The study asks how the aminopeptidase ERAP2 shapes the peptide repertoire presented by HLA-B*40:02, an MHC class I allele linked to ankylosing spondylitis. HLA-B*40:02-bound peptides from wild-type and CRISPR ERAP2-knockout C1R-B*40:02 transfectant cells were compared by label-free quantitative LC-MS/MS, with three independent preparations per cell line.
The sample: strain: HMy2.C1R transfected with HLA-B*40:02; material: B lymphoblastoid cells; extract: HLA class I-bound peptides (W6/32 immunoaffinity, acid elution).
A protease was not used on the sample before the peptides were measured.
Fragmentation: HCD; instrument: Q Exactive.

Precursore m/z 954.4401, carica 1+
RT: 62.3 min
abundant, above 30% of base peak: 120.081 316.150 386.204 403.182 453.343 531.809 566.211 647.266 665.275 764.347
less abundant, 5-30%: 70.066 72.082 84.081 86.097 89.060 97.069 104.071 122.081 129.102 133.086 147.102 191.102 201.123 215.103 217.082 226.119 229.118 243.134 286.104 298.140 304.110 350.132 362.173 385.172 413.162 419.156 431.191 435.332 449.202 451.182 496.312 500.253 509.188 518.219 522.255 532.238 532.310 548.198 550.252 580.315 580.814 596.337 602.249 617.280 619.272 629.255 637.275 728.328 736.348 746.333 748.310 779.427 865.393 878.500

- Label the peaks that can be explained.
  y2 +TA 191.102
b2 +VD 215.103
b3 +F 362.173
b4 +S 449.202
b6 +SE 665.275
b7 +V 764.347
b8 +T 865.393
b4-H2O 431.191
b5-H2O 518.219
b6-H2O 647.266
b7-H2O 746.333
a7 736.348
internal SEV-H2O 298.140
internal SEV 316.150
internal DFS 350.132
internal SSEV 403.182
internal FSSE 451.182
immonium V 72.082
immonium F 120.081

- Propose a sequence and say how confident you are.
  VDFSSEVTA
Confidence in the match: near certain

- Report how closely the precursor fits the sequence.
  Referenced to the computed m/z of 954.4415, the error is -1.4 ppm.

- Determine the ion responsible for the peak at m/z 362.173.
  Peak at m/z 362.173, assigned b3: the first 3 residues (VDF), charge 1+.